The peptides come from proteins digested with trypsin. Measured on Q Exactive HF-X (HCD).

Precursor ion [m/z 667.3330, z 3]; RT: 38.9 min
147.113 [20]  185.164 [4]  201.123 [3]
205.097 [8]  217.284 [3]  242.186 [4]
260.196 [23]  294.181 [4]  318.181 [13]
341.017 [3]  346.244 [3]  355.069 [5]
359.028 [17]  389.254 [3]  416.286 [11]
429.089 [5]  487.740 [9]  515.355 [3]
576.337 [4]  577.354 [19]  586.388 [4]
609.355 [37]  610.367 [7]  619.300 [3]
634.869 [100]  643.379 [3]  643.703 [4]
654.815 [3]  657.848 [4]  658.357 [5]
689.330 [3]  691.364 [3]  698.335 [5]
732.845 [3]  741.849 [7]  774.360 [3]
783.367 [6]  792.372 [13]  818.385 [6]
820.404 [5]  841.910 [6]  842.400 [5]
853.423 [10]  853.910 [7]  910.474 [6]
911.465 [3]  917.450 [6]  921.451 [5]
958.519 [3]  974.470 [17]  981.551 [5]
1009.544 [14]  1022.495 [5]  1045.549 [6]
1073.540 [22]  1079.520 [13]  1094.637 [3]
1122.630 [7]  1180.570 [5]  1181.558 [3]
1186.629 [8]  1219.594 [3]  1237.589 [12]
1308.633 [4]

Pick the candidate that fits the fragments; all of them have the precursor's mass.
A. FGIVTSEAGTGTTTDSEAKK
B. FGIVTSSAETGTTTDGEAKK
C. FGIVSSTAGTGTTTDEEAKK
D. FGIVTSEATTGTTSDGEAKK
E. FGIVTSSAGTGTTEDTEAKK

It's E: FGIVTSSAGTGTTEDTEAKK. Tally of matched b and y ions: 8 for A, 12 for B, 15 for C, 8 for D and 19 for E.

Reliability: very strong, 99%
Assignments: [(147.113, "y1+"), (346.244, "y3+"), (576.337, "y5+"), (691.364, "y6+"), (1022.495, "y9+"), (1237.589, "y12+"), (619.300, "y12++"), (1308.633, "y13+"), (654.815, "y13++"), (698.335, "y14++"), (741.849, "y15++"), (792.372, "y16++"), (841.910, "y17++"), (205.097, "b2+"), (318.181, "b3+"), (820.404, "b9+"), (921.451, "b10+"), (1079.520, "b12+"), (1180.570, "b13+"), (1219.594, "y12-H2O+"), (689.330, "y14-H2O++"), (732.845, "y15-H2O++"), (783.367, "y16-H2O++")]
Another precursor seems to contribute: DM[Oxidation]RQTVAVGVIK, 2+, precursor 666.87. Ions: y2+ 260.196, y4+ 416.286, y5+ 515.355, y6+ 586.388, b7+ 818.385, b8+ 917.450, b9+ 974.470, b10+ 1073.540, b11+ 1186.629